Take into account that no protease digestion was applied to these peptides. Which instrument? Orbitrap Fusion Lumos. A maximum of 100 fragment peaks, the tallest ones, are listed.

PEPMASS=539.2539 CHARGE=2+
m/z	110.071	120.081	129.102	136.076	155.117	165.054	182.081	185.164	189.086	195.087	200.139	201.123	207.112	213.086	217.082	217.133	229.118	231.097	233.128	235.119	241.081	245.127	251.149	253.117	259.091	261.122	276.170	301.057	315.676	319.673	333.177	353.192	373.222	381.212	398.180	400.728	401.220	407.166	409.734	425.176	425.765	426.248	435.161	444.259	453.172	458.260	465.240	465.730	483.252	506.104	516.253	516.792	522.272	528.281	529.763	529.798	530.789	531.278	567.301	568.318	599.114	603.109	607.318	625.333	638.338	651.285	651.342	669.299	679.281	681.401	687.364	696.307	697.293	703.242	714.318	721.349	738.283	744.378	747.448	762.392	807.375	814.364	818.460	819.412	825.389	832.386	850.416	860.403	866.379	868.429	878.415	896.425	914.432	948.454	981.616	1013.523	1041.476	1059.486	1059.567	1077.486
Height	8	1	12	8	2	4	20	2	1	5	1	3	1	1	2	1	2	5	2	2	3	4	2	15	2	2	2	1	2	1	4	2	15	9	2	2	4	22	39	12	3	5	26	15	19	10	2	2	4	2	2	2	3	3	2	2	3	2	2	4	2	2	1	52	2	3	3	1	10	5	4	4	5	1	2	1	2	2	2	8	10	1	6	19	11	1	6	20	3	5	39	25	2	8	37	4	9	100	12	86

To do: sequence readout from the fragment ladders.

Since the precursor at m/z 539.2539 has charge 2+, its neutral mass is 1076.493 Da.

Starting from water plus a proton (19.018), the y series reads from the C-terminus:
y1 182.081: +163.063 = Y
y2 253.117: +71.036 = A
y3 381.212: +128.095 = K
y4 528.281: +147.069 = F
y5 625.333: +97.052 = P
y6 762.392: +137.059 = H
y7 819.412: +57.020 = G
y8 948.454: +129.042 = E
Mass difference, last y ion to MH+: 129.05 = E

b series, N-terminal end first, starting from the mass of a proton (1.007):
b2 259.091: +258.084 = possibly E + E
b4 453.172: +194.081 = a gap that may be G + H (this step gives no order)
b6 697.293: +244.121 = a gap that may be F + P, or L/I + M (this step gives no order)
b7 825.389: +128.096 = K
b8 896.425: +71.036 = A
Whole peptide (MH+, less water) minus the last b ion: 163.06 = Y

We match the spectrum to EEGHPFKAY, calculated mass 1076.493 Da.

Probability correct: 0.99
Assigned peaks: 625.333 -> y5; 878.415 -> b8-H2O; 435.161 -> b4-H2O; 896.425 -> b8; 182.081 -> y1; 453.172 -> b4; 819.412 -> y7; 253.117 -> y2; 373.222 -> PFK internal; 444.259 -> PFKA internal; 425.176 -> a4; 825.389 -> b7; 807.375 -> b7-H2O; 679.281 -> b6-H2O; 381.212 -> y3; 136.076 -> immonium Y; 110.071 -> immonium H; 762.392 -> y6; 948.454 -> y8; 868.429 -> a8; 697.293 -> b6; 231.097 -> a2; 241.081 -> b2-H2O; 528.281 -> y4; 259.091 -> b2; 465.730 -> y8-H2O²⁺; 120.081 -> immonium F; 669.299 -> a6